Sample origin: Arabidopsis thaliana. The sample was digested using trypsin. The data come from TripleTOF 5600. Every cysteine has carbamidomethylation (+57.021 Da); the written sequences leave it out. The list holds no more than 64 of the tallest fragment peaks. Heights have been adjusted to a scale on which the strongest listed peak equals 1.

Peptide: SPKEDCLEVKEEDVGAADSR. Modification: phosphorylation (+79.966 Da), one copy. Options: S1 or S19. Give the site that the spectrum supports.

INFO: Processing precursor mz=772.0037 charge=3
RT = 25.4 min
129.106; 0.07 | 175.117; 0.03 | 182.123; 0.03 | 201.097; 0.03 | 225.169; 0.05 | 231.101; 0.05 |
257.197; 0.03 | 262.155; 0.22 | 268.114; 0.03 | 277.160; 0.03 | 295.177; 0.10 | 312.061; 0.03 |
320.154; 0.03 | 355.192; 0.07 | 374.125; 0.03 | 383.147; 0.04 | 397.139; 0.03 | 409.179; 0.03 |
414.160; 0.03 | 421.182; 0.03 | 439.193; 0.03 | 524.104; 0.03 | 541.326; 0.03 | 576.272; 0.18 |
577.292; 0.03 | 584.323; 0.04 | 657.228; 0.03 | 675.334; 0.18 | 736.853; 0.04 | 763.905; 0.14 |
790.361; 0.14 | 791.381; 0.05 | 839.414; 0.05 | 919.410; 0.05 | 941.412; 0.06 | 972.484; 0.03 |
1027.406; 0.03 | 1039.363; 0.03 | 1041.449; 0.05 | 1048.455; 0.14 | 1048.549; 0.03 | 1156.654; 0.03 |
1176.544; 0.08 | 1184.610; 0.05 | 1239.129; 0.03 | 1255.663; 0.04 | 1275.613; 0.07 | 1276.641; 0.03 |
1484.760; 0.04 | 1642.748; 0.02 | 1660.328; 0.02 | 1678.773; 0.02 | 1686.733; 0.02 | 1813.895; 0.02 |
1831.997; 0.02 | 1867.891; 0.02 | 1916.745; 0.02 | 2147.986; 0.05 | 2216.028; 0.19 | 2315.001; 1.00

Assigned site S1: S(ph)PKEDCLEVKEEDVGAADSR. The ion evidence from y2 at 262.155, y6 at 576.272 and y7 at 675.334 matches a modified S1 and not a modification on S19.

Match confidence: firm, 99%
Annotation:
262.16	y2
675.33	y7
576.27	y6
790.36	y8
1048.46	y10
295.18	b3-H3PO4
1176.54	y11
1275.61	y12
941.41	b8-H3PO4
919.41	y9
175.12	y1
1039.36	b8